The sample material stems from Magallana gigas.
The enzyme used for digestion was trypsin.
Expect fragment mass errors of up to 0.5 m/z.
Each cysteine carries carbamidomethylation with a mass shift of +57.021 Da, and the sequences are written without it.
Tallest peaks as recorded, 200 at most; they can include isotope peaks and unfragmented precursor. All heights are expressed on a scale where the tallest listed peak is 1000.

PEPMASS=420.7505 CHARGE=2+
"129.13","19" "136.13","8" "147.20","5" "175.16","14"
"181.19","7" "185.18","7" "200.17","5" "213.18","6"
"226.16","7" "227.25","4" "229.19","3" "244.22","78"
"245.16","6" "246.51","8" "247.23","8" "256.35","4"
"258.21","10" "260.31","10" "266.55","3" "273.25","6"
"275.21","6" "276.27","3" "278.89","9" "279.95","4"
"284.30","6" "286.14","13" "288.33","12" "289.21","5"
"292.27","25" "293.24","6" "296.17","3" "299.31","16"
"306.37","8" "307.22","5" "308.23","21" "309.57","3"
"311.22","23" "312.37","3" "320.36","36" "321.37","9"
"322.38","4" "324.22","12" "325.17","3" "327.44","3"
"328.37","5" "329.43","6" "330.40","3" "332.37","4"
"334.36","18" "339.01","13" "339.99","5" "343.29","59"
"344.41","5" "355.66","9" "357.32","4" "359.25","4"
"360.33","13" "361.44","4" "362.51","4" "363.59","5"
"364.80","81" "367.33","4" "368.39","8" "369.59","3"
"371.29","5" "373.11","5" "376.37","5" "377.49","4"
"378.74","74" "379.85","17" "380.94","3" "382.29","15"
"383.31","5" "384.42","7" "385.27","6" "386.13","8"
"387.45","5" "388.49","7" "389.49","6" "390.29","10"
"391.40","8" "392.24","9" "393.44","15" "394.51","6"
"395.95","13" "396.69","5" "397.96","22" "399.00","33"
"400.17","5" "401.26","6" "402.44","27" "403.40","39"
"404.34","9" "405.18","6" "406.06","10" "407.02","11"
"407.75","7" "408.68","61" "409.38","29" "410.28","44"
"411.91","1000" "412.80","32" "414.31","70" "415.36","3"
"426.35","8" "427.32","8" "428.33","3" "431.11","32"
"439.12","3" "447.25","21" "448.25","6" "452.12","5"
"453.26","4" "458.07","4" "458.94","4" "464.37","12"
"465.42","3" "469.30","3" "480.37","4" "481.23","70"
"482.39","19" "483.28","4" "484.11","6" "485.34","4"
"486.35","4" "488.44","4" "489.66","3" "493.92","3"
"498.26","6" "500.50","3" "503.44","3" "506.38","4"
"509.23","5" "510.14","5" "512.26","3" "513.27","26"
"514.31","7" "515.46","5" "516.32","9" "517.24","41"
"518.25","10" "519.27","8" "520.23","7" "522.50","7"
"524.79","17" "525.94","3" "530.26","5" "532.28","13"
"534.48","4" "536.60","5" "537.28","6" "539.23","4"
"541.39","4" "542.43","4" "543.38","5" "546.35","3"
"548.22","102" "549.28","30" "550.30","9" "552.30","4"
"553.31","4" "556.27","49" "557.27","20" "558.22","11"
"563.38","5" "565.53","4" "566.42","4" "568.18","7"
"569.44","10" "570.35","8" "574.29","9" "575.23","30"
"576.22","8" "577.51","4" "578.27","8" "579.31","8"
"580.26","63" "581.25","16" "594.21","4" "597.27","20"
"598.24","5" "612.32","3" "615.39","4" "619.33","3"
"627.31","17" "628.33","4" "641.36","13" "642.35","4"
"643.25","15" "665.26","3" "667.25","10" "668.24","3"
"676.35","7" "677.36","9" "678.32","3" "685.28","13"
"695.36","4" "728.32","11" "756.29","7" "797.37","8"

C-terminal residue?
Lysine [K].

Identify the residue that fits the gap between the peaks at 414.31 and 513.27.
The gap equals 98.96 and corresponds to valine (V), which has a residue mass of 99.07.

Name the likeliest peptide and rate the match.
* QAQVAVPK, very high, 99%

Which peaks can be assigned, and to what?
244.22 y2 +PK, 343.29 y3 +V, 414.31 y4 +A, 513.27 y5 +V, 597.27 b6, 311.22 b3-NH3, 409.38 b4-H2O, 410.28 b4-NH3, 481.23 b5-NH3, 580.26 b6-NH3, 411.91 precursor-H2O²⁺, 415.36 y4 M+1, 482.39 b5-NH3 M+1, 514.31 y5 M+1, 581.25 b6-NH3 M+1, 598.24 b6 M+1

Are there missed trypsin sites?
Zero missed sites.

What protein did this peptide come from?
CARD domain-containing protein (A0A8W8LDD1), residues 810 to 817; it is shared, with other genes numbering 3.

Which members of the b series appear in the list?
b6.

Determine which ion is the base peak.
That's precursor-H2O²⁺ at m/z 411.91, in other words the whole peptide after loss of water.